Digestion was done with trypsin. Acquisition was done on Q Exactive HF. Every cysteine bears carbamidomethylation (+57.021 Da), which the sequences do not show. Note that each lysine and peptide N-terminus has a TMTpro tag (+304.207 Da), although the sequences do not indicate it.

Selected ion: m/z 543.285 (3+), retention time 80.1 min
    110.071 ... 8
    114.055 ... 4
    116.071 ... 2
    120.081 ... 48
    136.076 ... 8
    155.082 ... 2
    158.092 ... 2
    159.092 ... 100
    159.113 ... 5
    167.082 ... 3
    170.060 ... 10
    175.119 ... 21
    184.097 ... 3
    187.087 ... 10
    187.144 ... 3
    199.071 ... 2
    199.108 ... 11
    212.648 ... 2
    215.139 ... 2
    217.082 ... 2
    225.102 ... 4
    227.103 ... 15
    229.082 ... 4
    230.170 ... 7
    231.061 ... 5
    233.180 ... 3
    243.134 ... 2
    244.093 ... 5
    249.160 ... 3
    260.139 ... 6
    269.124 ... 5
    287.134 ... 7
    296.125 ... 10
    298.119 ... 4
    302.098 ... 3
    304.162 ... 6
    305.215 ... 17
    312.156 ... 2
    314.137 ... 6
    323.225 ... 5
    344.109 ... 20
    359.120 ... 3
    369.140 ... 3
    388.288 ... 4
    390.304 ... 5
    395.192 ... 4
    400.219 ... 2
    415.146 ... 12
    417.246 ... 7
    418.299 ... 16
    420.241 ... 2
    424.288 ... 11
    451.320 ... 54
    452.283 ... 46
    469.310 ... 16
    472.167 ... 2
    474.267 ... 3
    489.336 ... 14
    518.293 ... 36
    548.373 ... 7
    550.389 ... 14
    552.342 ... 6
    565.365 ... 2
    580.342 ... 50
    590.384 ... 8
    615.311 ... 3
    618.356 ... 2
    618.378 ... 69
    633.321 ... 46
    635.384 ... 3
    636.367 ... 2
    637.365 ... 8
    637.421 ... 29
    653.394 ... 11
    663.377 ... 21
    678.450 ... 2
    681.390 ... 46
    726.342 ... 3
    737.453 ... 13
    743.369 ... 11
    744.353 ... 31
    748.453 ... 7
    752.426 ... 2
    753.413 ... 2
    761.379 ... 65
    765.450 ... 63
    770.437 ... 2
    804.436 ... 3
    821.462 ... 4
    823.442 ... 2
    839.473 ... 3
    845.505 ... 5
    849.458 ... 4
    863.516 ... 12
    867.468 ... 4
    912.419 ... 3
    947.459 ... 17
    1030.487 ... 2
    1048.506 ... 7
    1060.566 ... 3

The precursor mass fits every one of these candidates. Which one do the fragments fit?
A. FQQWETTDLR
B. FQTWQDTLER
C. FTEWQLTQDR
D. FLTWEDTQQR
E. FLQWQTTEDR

Answer: B
The b and y ion matches total 4 for A, 12 for B, 2 for C, 3 for D and 3 for E.

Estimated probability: 99%
Ions assigned: 120.081 is immonium F, 158.092 is y(1)-NH3, 159.092 is immonium W, 175.119 is y(1), 187.144 is internal-TL-CO, 199.071 is internal-DT-H2O, 215.139 is internal-TL, 217.082 is internal-DT, 243.134 is internal-LE, 244.093 is internal-QD, 287.134 is y(2)-NH3, 304.162 is y(2), 305.215 is cleaved tag, 400.219 is y(3)-NH3, 417.246 is y(3), 424.288 is a(1), 452.283 is b(1), 518.293 is y(4), 552.342 is a(2), 580.342 is b(2), 615.311 is y(5)-H2O, 633.321 is y(5), 653.394 is a(3), 663.377 is b(3)-H2O, 681.390 is b(3), 743.369 is y(6)-H2O, 744.353 is y(6)-NH3, 761.379 is y(6), 839.473 is a(4), 849.458 is b(4)-H2O, 867.468 is b(4), 947.459 is y(7), 1030.487 is y(8)-H2O, 1048.506 is y(8)